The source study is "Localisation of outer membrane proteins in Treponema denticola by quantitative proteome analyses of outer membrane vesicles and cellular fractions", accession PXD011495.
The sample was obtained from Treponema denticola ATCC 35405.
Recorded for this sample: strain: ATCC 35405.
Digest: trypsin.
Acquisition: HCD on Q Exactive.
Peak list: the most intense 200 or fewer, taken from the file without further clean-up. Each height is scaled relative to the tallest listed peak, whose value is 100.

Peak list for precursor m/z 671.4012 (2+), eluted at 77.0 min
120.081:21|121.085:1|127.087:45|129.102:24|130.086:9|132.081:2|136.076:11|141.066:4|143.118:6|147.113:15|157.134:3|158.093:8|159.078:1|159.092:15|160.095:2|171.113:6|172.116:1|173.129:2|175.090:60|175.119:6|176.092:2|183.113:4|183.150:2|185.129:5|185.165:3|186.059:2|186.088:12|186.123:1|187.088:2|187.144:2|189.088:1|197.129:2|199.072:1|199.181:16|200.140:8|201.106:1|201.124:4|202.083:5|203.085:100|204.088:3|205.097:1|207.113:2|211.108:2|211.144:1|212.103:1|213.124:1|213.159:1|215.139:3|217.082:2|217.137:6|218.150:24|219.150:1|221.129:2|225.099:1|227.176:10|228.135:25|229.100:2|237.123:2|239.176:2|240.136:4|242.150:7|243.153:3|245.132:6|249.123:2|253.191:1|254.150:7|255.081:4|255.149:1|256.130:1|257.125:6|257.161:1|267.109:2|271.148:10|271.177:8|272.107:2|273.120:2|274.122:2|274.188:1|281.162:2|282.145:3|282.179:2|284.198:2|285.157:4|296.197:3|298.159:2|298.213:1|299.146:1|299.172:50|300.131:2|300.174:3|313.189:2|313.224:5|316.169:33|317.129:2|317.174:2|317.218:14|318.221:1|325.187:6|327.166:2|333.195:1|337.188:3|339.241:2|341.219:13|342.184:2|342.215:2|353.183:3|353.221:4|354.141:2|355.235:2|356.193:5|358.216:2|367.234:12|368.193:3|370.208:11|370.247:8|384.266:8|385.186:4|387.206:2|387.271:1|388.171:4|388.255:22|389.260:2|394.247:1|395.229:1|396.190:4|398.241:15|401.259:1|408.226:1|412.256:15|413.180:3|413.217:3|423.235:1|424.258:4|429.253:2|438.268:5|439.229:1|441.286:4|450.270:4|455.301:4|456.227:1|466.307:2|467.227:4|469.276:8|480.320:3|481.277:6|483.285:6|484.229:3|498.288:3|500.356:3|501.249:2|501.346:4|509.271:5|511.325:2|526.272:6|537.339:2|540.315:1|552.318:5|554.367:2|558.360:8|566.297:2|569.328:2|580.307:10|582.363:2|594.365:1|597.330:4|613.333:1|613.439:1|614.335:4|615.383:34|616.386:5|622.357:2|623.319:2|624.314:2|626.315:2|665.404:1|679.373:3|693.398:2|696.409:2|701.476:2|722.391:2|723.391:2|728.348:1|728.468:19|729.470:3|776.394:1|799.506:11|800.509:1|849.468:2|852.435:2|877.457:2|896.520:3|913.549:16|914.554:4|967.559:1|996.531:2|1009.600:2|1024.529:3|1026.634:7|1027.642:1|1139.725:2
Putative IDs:
1) AMLLNAIGGIAVAK: confident
Mods: none
Monoisotopic mass: 1340.7850 Da
Precursor error: +2.1 ppm
Share of listed intensity explained: 51%
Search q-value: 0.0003
Peak annotations: 129.102 [y_1-H2O], 130.086 [y_1-NH3], 147.113 [y_1], 175.090 [a_2], 176.092 [a_2 M+1], 200.140 [y_2-H2O], 201.124 [y_2-NH3], 203.085 [b_2], 204.088 [b_2 M+1], 218.150 [y_2], 228.135 [int. IGG], 242.150 [int. AIG], 284.198 [int. IAV], 298.159 [b_3-H2O], 299.172 [int. LNA], 300.174 [int. LNA M+1], 316.169 [b_3], 317.174 [b_3 M+1], 317.218 [y_3], 318.221 [y_3 M+1], 341.219 [int. LLN], 355.235 [int. IAVA], 356.193 [int. NAIG], 358.216 [int. MLL], 370.247 [y_4-H2O], 388.255 [y_4], 389.260 [y_4 M+1], 401.259 [a_4], 412.256 [int. LLNA], 429.253 [b_4], 526.272 [b_5-NH3], 558.360 [y_6], 614.335 [b_6], 615.383 [y_7], 616.386 [y_7 M+1], 728.468 [y_8], 729.470 [y_8 M+1], 799.506 [y_9], 800.509 [y_9 M+1], 896.520 [y_10-NH3], 913.549 [y_10], 914.554 [y_10 M+1], 1009.600 [y_11-NH3], 1026.634 [y_11], 1027.642 [y_11 M+1], 1139.725 [y_12]
Likely co-fragmented peptide: TALHEAVEISEESIILVR (3+, m/z 670.37): 175.119 [y_1], 274.188 [y_2], 387.271 [y_3], 423.235 [b_4], 500.356 [y_4], 613.439 [y_5], 623.319 [b_6]